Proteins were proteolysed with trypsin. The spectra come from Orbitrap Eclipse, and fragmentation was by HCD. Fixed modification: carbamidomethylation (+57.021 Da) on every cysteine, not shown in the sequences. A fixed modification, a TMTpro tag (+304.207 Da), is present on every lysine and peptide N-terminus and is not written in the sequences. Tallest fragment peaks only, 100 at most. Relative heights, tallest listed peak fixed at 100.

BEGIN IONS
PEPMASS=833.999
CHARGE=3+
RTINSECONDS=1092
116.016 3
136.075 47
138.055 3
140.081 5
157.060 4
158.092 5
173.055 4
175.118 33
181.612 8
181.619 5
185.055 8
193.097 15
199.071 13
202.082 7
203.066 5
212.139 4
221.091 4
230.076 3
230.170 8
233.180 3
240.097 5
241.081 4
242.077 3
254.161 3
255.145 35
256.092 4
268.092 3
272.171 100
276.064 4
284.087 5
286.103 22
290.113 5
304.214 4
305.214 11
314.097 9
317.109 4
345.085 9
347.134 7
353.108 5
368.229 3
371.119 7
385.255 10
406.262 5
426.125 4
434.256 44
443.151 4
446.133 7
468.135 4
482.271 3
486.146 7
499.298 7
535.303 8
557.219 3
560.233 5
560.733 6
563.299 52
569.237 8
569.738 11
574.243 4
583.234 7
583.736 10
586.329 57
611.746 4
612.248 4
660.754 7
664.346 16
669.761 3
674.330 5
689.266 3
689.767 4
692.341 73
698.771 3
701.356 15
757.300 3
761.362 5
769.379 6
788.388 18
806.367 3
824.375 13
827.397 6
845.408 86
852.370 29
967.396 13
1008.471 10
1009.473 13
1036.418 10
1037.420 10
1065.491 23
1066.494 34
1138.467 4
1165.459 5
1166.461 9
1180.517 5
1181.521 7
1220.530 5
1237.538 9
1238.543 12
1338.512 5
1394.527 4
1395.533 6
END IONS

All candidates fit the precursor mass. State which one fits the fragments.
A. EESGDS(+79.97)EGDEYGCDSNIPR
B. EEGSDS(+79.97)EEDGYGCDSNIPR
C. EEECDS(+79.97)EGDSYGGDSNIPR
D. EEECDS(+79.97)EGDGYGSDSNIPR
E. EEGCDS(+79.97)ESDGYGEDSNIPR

Option D. Ion matches (b and y): 8 for A, 8 for B, 14 for C, 17 for D and 8 for E.

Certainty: 0.99
Assigned peaks: 175.118 = y_1, 272.171 = y_2, 385.255 = y_3, 499.298 = y_4, 586.329 = y_5, 701.356 = y_6, 788.388 = y_7, 845.408 = y_8, 1008.471 = y_9, 1065.491 = y_10, 1180.517 = y_11, 1237.538 = y_12, 434.256 = b_1, 563.299 = b_2, 692.341 = b_3, 852.370 = b_4, 967.396 = b_5, 158.092 = y_1-NH3, 254.161 = y_2-H2O, 255.145 = y_2-NH3, 368.229 = y_3-NH3, 482.271 = y_4-NH3, 827.397 = y_8-H2O, 674.330 = b_3-H2O, 1036.418 = b_6-H3PO4, 1165.459 = b_7-H3PO4, 1394.527 = b_10-H3PO4, 406.262 = a_1, 535.303 = a_2, 664.346 = a_3, 824.375 = a_4, 173.055 = internal-GD, 185.055 = internal-SD-H2O, 193.097 = internal-GY-CO, 202.082 = internal-SN, 203.066 = internal-SD, 221.091 = internal-GY, 230.076 = internal-GDG, 276.064 = internal-CD, 317.109 = internal-DSN, 136.075 = imm. Y, 305.214 = cleaved tag, 1037.420 = b_6-H3PO4 iso1, 1238.543 = y_12 iso1, 1395.533 = b_10-H3PO4 iso1